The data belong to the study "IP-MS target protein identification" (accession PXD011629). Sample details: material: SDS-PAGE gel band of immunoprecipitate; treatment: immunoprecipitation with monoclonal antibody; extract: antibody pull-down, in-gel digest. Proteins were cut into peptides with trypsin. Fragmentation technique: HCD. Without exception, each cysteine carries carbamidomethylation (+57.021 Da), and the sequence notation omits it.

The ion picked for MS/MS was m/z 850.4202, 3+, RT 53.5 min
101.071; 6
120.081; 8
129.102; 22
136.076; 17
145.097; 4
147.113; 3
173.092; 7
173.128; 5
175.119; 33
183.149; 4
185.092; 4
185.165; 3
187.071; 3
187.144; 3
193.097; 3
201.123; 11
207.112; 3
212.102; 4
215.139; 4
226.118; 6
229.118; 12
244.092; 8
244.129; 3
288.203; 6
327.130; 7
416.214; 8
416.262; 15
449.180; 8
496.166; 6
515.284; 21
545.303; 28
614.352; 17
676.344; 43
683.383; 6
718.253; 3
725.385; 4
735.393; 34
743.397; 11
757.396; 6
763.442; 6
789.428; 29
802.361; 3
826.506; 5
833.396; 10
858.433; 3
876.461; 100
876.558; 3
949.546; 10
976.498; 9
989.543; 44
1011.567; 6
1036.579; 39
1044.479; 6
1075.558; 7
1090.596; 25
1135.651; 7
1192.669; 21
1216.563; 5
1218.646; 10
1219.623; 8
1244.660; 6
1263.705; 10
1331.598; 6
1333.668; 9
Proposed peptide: TAKDVVEN(+0.98)GETADQTLSLMEQLR
Probability: 98%
Mods: deamidation on N8; Calculated monoisotopic mass: 2548.2327 Da; Explained intensity: 62%; Backbone bonds with an ion: 17 of 22; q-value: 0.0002; From protein: Glutamine--tRNA ligase (QARS1, P47897); Position in protein: 203-225; Observed mass: 2548.239 Da; Order not shown by the fragments: T1-A2, K3-D4, N8-E10, T11-A12
Peak identities: y7 = 876.461, y8 = 989.543, y5 = 676.344, y1 = 175.119, y6 = 789.428, y4 = 545.303, y9 = 1090.596, b5 = 515.284, b6 = 614.352, y3 = 416.262, internal-VE = 229.118, internal-LS = 201.123, b7 = 743.397, y10 = 1218.646, y11 = 1333.668, b4 = 416.214, internal-DQ = 244.092, b2 = 173.092, immonium Q = 101.071, b13 = 1331.598, y2 = 288.203, b10 = 1044.479, b12 = 1216.563, internal-LS-CO = 173.128, b7-H2O = 725.385, a2 = 145.097, internal-TL = 215.139, internal-TL-CO = 187.144, internal-KD = 244.129, internal-GE = 187.071